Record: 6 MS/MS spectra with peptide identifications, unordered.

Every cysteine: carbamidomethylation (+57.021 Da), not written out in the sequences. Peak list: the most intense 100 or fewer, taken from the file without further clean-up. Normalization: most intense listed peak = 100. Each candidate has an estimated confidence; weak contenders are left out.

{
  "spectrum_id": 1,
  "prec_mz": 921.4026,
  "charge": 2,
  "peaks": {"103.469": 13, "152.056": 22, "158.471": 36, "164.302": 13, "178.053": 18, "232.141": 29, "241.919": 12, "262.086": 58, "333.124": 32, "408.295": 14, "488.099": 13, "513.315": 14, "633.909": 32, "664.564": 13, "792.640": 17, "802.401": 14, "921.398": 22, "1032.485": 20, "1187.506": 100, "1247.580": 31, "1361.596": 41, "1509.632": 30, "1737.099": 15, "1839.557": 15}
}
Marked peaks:
ion	m/z
b2+	262.086
b3+	333.124
y12+	1247.580
y2+	232.141
precursor++	921.398
y10+	1032.485
y8+	802.401
y5+	513.315
Top candidate: M[Oxidation]NAFDSQTEDSSPAIGR
Reliability: 0.90
Competing matches: none in contention
Theoretical neutral mass: 1840.7898 Da
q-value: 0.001
From protein: HTH-type transcriptional repressor NanR (nanR, Q8X4W4)
Location: 4-20
Peptide ends: one end was not made by the enzyme

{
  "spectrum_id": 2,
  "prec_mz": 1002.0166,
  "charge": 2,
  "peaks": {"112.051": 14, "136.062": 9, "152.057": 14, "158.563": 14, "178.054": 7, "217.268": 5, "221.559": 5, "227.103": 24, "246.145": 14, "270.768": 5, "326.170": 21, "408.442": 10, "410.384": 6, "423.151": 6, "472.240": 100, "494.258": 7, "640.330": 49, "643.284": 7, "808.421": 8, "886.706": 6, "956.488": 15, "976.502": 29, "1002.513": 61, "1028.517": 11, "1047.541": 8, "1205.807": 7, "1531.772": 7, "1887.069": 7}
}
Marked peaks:
ion	m/z
y4+	472.240
y6+	640.330
y10+	976.502
int PE	227.103
int PEV	326.170
b10+	956.488
y2+	246.145
y11+	1047.541
y8+	808.421
b7-H2O+	643.284
int PAPEV	494.258
b17+	1531.772
Top candidate: FGQGEAAPVVAPAPAPAPEVQ
Reliability: 0.90
Competing matches: none in contention
Theoretical neutral mass: 2002.0160 Da
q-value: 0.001
From protein: Outer membrane protein A (ompA, P0A911)
Location: 191-211
Peptide ends: one end was not made by the enzyme

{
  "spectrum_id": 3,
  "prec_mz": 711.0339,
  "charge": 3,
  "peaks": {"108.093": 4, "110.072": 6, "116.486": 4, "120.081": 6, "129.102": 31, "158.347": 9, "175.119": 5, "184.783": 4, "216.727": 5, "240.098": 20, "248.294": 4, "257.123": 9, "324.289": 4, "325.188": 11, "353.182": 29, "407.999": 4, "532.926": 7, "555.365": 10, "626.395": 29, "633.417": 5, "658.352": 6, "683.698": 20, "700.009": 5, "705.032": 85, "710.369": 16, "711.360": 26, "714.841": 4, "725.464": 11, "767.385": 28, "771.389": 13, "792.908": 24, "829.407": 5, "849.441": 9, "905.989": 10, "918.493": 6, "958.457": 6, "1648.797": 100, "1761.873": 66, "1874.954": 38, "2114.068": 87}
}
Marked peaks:
ion	m/z
y14+	1648.797
precursor-H2O+++	705.032
y15+	1761.873
y16+	1874.954
b3-NH3+	353.182
y6+	626.395
y13++	767.385
b2-NH3+	240.098
int VAGP	325.188
y7+	725.464
b2+	257.123
y12++	658.352
y1+	175.119
Top candidate: QQLIDW[Dioxidation]M[Oxidation]EADKVAGPLLR
Reliability: 0.90
Competing matches: none in contention
Theoretical neutral mass: 2130.0779 Da
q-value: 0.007
From protein: Beta-lactamase (blaTEM-1, Q4AE67)
Location: 203-220

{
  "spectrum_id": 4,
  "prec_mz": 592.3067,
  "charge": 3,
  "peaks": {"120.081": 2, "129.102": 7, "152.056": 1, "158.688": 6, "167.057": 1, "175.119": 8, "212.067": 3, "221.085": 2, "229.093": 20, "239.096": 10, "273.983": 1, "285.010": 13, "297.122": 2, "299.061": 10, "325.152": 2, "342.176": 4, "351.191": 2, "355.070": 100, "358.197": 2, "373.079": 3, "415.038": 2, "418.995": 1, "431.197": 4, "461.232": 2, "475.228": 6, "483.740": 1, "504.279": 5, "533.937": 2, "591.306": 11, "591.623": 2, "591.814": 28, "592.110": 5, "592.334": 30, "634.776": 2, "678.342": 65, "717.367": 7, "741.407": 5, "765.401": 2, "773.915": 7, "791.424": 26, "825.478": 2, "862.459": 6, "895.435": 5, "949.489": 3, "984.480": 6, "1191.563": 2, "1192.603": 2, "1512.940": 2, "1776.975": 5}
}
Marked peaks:
ion	m/z
y6+	678.342
y7+	791.424
b2+	229.093
y1+	175.119
y14++	773.915
y13++	717.367
y8+	862.459
b9+	984.480
b8-H2O+	895.435
y4+	504.279
b3+	342.176
b2-NH3+	212.067
y9+	949.489
y14-NH3++	765.401
b3-NH3+	325.152
b9-H2O++	483.740
Top candidate: NNINKNQSALSSSIER
Reliability: 0.99
Competing matches: none in contention
Theoretical neutral mass: 1773.8969 Da
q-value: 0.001
From protein: Flagellin (fliC, P04949)
Location: 16-31
Peptide ends: one end was not made by the enzyme

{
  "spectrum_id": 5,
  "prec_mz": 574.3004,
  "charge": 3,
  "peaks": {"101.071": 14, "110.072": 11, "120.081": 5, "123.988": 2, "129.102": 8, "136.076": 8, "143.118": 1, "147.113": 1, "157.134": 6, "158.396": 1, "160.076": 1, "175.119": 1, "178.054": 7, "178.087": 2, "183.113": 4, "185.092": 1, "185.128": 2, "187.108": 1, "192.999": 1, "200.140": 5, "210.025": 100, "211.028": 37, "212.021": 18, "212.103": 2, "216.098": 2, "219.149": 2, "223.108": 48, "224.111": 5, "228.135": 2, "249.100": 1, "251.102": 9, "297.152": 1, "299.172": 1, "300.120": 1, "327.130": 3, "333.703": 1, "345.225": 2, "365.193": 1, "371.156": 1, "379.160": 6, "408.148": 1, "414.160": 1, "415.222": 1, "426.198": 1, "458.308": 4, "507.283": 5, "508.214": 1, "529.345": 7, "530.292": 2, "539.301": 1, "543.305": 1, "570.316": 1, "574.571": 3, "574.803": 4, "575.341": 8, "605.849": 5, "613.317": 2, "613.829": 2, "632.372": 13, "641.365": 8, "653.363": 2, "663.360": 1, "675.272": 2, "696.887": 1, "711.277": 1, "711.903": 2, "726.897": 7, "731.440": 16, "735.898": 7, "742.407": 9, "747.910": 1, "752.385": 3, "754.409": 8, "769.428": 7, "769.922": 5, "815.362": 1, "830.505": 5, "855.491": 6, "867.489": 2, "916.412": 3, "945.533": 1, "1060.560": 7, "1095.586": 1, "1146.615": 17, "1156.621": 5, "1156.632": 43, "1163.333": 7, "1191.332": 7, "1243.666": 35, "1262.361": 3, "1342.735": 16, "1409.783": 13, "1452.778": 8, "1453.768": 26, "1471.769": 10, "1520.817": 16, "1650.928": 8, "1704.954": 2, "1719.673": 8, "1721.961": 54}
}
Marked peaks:
ion	m/z
a2+	223.108
y10+	1156.632
y11+	1243.666
y13-NH3+	1453.768
y6+	731.440
y12+	1342.735
Imm-Q	101.071
y5+	632.372
b2+	251.102
y13-H2O+	1452.778
Imm-Y	136.076
y1-H2O+	129.102
y13++	735.898
y13-H2O++	726.897
b3+	379.160
a2+ iso1	224.111
y7+	830.505
int PND	327.130
y9++	530.292
int SPND	414.160
y1+	147.113
y12-NH3++	663.360
y8+	945.533
int PNDV	426.198
Top candidate: SYQVSPNDVVSIREK
Reliability: 0.99
Competing matches: none in contention
Theoretical neutral mass: 1719.8792 Da
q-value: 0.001
From protein: Small ribosomal subunit protein uS4 (rpsD, P0A7W0)
Location: 134-148
Peptide ends: one end was not made by the enzyme

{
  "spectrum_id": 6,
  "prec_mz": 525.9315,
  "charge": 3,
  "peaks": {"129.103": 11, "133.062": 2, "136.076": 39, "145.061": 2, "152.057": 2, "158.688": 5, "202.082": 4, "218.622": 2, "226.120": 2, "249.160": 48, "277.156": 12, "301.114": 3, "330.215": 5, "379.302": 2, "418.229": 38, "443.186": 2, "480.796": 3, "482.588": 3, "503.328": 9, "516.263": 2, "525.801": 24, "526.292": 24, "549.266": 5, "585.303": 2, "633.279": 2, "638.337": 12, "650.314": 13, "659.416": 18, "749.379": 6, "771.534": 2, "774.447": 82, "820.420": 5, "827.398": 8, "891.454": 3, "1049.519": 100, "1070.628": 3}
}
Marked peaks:
ion	m/z
y4+	418.229
y6+	650.314
y13++	638.337
y1-H2O+	129.103
b9+	827.398
y7+	749.379
y5+	549.266
y8+	820.420
b3+	301.114
y9+	891.454
b5+	443.186
y6-NH3+	633.279
a2+	145.061
Top candidate: N[Deamidated]GQAANKAAVTMPSSK
Reliability: 0.90
Competing matches: none in contention
Theoretical neutral mass: 1574.7723 Da
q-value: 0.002
From protein: Small ribosomal subunit protein uS8 (rpsH, P0A7W9)
Location: 16-31

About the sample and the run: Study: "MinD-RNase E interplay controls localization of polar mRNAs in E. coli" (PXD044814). The material is from Escherichia coli. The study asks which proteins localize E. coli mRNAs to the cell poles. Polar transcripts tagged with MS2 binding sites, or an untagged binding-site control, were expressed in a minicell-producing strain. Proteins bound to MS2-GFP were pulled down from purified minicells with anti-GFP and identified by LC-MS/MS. Enzymatic digestion was performed using trypsin. Measurements were performed with Q Exactive Plus as the instrument. Peaks come from MaxQuant's processed lists, in which most multiply charged fragments are given as 1+.